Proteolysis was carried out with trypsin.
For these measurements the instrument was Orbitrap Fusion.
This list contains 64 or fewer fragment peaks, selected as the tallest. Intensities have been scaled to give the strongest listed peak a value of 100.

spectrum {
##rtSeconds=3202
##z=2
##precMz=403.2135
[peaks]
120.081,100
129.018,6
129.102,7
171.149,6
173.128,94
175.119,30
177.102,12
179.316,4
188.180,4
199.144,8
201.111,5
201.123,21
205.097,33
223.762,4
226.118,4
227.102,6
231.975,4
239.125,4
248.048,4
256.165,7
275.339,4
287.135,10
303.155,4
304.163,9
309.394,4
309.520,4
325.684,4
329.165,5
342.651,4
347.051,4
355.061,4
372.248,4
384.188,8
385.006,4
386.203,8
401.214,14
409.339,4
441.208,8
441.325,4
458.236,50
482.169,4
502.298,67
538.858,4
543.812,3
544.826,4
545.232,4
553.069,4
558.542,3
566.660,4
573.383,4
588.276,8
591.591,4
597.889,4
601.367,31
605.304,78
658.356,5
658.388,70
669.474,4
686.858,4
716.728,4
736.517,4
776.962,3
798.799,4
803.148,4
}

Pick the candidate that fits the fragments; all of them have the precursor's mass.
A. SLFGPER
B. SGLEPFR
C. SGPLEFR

A, i.e. SLFGPER. Number of matched b and y ions: 7 for A, 1 for B and 1 for C.

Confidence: firm, 99%
Peak annotations: 120.081: Imm-F, 173.128: a2, 175.119: y1, 177.102: internal FG-CO, 201.123: b2, 205.097: internal FG, 227.102: internal PE, 287.135: y2-NH3, 303.155: y5++, 304.163: y2, 384.188: y3-NH3, 401.214: y3, 441.208: y4-NH3, 458.236: y4, 588.276: y5-NH3, 605.304: y5